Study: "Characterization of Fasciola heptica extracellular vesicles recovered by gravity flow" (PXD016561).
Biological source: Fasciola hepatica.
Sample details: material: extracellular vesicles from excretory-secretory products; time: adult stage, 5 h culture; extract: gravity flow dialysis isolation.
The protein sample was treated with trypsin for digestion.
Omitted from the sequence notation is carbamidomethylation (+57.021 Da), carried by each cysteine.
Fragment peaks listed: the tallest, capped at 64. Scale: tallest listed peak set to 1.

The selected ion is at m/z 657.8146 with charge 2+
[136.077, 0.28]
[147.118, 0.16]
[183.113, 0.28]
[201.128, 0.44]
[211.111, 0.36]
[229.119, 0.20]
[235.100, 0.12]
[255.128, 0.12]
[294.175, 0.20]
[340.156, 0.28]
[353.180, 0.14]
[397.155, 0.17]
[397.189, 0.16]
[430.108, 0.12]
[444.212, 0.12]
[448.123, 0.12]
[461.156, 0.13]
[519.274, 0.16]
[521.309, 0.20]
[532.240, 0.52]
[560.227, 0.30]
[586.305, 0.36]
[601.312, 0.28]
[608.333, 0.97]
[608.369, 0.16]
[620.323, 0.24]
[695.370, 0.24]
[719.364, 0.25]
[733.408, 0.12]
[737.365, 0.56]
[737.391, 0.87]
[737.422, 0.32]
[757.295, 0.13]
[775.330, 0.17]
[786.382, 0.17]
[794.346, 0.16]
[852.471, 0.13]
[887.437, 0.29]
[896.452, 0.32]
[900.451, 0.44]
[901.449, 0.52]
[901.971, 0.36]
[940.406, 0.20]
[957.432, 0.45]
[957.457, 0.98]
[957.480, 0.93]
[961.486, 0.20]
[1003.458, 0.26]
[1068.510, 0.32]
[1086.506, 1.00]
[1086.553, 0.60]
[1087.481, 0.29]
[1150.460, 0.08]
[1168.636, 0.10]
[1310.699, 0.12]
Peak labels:
| m/z | ion |
|---|---|
| 521.31 | y4+ |
| 608.33 | y5+ |
| 737.39 | y6+ |
| 900.45 | y7+ |
| 957.46 | y8+ |
| 1086.51 | y9+ |
| 229.12 | b2+ |
| 719.36 | y6-H2O+ |
| 1068.51 | y9-H2O+ |
| 211.11 | b2-H2O+ |
| 340.16 | b3-H2O+ |
| 560.23 | b5-H2O+ |
| 444.21 | int. ESNL |
| 136.08 | imm(Y) |
Best match: EVEGYESNLFK
Probability correct: 0.99
Chemical formula: C59H87N13O21 | Theoretical neutral mass: 1313.6139 Da | Matched intensity: 38% | From protein: Severin (D915_008120, A0A2H1C006) | Position in protein: 128-138